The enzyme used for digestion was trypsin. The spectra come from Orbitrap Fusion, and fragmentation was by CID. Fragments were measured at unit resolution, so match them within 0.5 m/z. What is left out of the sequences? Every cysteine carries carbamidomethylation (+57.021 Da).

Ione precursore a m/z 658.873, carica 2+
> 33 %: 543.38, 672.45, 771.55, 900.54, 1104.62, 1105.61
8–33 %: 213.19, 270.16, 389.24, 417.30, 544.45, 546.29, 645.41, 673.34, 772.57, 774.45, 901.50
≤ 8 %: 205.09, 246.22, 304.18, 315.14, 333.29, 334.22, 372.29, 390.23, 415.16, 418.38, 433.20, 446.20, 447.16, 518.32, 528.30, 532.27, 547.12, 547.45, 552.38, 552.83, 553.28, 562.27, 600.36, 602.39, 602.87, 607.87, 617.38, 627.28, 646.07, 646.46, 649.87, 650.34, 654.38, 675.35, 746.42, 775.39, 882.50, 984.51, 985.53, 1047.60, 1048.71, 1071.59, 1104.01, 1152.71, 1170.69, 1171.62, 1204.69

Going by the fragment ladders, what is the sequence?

The precursor has m/z 658.873 and charge 2+, which gives a neutral mass of 1315.731 Da.

y ions: C-terminus first, starting mass water plus a proton (19.018):
y2 246.22: +227.20 = a mass that would fit A + R, or K/Q + V, or L/I + N
y3 333.29: +87.07 = S
y5 543.38: +210.09 = a mass that would fit L/I + P
y6 672.45: +129.07 = E
y7 771.55: +99.10 = V
y8 900.54: +128.99 = E
y9 1047.60: +147.06 = F
y10 1104.62: +57.02 = G
Gap between the last y ion and the whole peptide (MH+): 212.12 = a mass that would fit D + P, or L/I + V

b series, reading in from the N-terminus, initial value a proton (1.007):
b2 213.19: +212.18 = a mass that would fit D + P, or L/I + V
b3 270.16: +56.97 = G
b4 417.30: +147.14 = F
b5 546.29: +128.99 = E
b6 645.41: +99.12 = V
b7 774.45: +129.04 = E
b9 984.51: +210.06 = a mass that would fit L/I + P
b10 1071.59: +87.08 = S
b11 1170.69: +99.10 = V
The last b ion falls 128.04 short of MH+ minus water, which corresponds to K/Q

Partial sequence: [gap 212.18]GFEVE[gap 210.06]SV(K/Q).

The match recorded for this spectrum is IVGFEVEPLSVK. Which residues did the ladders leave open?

212.18 Da is IV, whose residues add up to 212.152.
210.06 Da is PL, whose residues add up to 210.137.
Calculated mass 1315.739 Da; observed 1315.731 Da.

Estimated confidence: 99%
Labelled peaks: 213.19 b2+; 246.22 y2+; 270.16 b3+; 315.14 y3-H2O+; 333.29 y3+; 389.24 a4+; 417.30 b4+; 418.38 b4+ M+1; 518.32 a5+; 528.30 b5-H2O+; 543.38 y5+; 544.45 y5+ M+1; 546.29 b5+; 547.12 b5+ M+1; 552.83 y10++; 602.39 y11++; 617.38 a6+; 645.41 b6+; 649.87 precursor-H2O++; 654.38 y6-H2O+; 672.45 y6+; 673.34 y6+ M+1; 771.55 y7+; 772.57 y7+ M+1; 774.45 b7+; 775.39 b7+ M+1; 882.50 y8-H2O+; 900.54 y8+; 901.50 y8+ M+1; 984.51 b9+; 985.53 b9+ M+1; 1047.60 y9+; 1048.71 y9+ M+1; 1071.59 b10+; 1104.62 y10+; 1105.61 y10+ M+1; 1152.71 b11-H2O+; 1170.69 b11+; 1171.62 b11+ M+1